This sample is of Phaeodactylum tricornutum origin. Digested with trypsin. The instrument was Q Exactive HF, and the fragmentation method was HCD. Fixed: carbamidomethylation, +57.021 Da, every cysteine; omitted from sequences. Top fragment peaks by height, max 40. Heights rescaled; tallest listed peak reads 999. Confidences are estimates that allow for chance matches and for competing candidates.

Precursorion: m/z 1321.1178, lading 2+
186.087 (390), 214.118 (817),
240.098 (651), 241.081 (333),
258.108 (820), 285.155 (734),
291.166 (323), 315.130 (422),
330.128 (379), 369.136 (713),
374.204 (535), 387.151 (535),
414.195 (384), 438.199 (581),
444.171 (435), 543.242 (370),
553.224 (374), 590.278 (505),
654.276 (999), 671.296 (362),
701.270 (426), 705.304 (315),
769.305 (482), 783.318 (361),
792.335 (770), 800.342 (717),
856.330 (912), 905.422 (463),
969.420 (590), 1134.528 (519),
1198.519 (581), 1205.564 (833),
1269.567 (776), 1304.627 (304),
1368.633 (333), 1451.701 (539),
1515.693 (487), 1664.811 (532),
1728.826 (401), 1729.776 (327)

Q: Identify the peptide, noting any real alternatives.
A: VNAEEQEIGGVFVATQLSDTDM[Oxidation]GSK
ID confidence: 99%

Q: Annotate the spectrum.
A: int. NA 186.087, b2 214.118, int. EQ-H2O 240.098, int. EQ 258.108, b3 285.155, y3 291.166, int. NAE 315.130, int. AEE 330.128, y4-CH4SO 374.204, int. EEQ 387.151, b4 414.195, y4 438.199, int. NAEE 444.171, b5 543.242, y5 553.224, y6-CH4SO 590.278, y6 654.276, b6 671.296, y7-CH4SO 705.304, y7 769.305, b7-NH3 783.318, y8-CH4SO 792.335, b7 800.342, y8 856.330, y9-CH4SO 905.422, y9 969.420, y11-CH4SO 1134.528, y11 1198.519, y23-H2O^2 1205.564, y12 1269.567, y13-CH4SO 1304.627, y13 1368.633, y14-CH4SO 1451.701, y14 1515.693, y17-CH4SO 1664.811, y17 1728.826

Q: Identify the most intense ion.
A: Identity of m/z 654.276: y6 - the last 6 residues (TDMGSK), charge 1+.